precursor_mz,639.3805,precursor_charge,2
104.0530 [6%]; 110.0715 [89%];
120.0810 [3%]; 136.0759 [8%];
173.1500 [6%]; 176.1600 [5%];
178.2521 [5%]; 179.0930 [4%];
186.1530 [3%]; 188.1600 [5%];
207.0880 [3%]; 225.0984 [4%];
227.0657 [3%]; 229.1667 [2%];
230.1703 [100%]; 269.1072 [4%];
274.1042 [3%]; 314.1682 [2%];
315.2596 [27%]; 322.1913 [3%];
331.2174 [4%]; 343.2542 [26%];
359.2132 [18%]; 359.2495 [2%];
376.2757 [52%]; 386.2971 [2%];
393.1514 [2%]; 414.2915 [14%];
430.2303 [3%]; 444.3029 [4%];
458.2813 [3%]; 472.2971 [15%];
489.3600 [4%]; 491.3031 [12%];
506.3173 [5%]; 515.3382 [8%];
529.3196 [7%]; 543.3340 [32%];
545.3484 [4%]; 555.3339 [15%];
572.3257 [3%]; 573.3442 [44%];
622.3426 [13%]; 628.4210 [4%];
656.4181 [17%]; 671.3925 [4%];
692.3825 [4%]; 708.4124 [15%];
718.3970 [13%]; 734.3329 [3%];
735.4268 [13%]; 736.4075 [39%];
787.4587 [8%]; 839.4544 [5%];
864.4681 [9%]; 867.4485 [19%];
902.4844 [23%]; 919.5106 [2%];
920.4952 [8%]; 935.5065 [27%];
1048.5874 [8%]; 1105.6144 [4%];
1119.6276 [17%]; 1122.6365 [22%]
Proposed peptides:
1. [TMT6plex]-IAELMDK[TMT6plex] (secure)
Monoisotopic mass: 1276.7467 Da; Explained intensity: 51%; Backbone bonds with an ion: 6 of 6; From protein: Dihydropyrimidine dehydrogenase [NADP(+)] (DPYD, Q12882); Residues: 868-874; Residues the ladder does not order: none
Interpreted peaks:
  104.05 imm. M
  230.17 whole tag
  314.17 int AEL
  315.26 a1
  343.25 b1
  359.21 y4-H2O 2+
  359.25 y1-NH3
  376.28 y1
  386.30 a2
  414.29 b2
  491.30 y2
  515.34 a3
  543.33 b3
  622.34 y3
  628.42 a4
  656.42 b4
  718.40 y4-NH3
  735.43 y4
  787.46 b5
  864.47 y5
  902.48 b6
  935.51 y6

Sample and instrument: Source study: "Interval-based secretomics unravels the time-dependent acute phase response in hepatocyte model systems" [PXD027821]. The analysed material came from Homo sapiens. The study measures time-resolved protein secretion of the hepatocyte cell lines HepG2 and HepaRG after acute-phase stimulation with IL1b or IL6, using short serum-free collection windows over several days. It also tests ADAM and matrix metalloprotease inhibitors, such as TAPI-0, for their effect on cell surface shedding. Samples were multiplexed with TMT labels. Sample conditions: material: secretome (cell culture supernatant). Cleaved with trypsin. Instrument: Q Exactive.